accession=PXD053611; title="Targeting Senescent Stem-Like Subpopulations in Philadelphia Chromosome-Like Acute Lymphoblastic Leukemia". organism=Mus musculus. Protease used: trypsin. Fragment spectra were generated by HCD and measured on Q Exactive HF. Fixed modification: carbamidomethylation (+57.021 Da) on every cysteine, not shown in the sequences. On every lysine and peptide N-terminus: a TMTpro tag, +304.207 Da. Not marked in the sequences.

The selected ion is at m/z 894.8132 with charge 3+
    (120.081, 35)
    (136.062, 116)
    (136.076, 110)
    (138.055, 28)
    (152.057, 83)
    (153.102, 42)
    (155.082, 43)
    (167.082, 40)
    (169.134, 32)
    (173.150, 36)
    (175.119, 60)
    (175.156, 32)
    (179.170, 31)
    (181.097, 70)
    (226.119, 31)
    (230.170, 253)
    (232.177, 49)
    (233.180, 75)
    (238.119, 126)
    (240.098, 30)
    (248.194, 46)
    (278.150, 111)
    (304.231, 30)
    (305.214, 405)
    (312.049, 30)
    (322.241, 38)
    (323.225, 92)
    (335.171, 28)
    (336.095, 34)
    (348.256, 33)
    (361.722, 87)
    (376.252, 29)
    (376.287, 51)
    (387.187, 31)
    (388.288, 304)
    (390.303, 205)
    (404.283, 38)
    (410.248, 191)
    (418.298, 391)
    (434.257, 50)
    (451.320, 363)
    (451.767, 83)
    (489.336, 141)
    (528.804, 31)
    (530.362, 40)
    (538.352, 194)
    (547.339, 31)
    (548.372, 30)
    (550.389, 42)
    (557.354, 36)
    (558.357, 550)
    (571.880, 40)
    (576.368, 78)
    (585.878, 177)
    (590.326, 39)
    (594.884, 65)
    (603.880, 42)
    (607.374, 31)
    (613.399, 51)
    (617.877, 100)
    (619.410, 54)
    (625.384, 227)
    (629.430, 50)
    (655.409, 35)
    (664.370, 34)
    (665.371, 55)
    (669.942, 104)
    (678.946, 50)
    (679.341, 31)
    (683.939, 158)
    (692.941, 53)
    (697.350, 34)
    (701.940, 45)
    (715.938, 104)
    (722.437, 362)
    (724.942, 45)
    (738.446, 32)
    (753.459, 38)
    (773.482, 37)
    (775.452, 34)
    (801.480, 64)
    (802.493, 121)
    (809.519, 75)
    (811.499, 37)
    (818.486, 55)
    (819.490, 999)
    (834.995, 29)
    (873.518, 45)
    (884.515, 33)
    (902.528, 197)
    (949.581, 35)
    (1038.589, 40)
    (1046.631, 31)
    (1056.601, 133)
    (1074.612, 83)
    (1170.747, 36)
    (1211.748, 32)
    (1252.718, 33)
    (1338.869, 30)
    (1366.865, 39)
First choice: LAS(ph)PM(ox)KPVPGT(ph)PPSSK (confident)
PTMs: phosphorylation on S3, oxidation on M5 and phosphorylation on T11 | Chemical formula: C95[13C]21H197N21[15N]6O37P2S | Mass error: +3.4 ppm | Bond coverage: 7 of 15 | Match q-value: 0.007 | Source protein: Mediator of RNA polymerase II transcription subunit 1 (Med1, Q925J9) | Position in protein: 1207-1222 | Precursor neutral mass: 2681.418 Da
Explained peaks: {"155.08": "PG internal", "305.21": "tag ion", "336.10": "AS(ph)P internal", "361.72": "y4²⁺", "390.30": "a1", "410.25": "y5²⁺", "418.30": "b1", "451.32": "y1", "451.77": "y6-H3PO4²⁺", "489.34": "b2", "528.80": "y8-H3PO4²⁺", "530.36": "KP internal", "538.35": "y2", "558.36": "b3-H3PO4", "607.37": "y3-H2O", "617.88": "b6-H3PO4²⁺", "625.38": "y3", "629.43": "KPV internal", "655.41": "b4-H3PO4", "715.94": "b8-H3PO4²⁺", "722.44": "y4", "801.48": "y5-H2O", "819.49": "y5", "873.52": "PM(ox)KPV internal", "902.53": "y6-H3PO4", "1056.60": "y8-H3PO4", "1252.72": "y10-H3PO4"}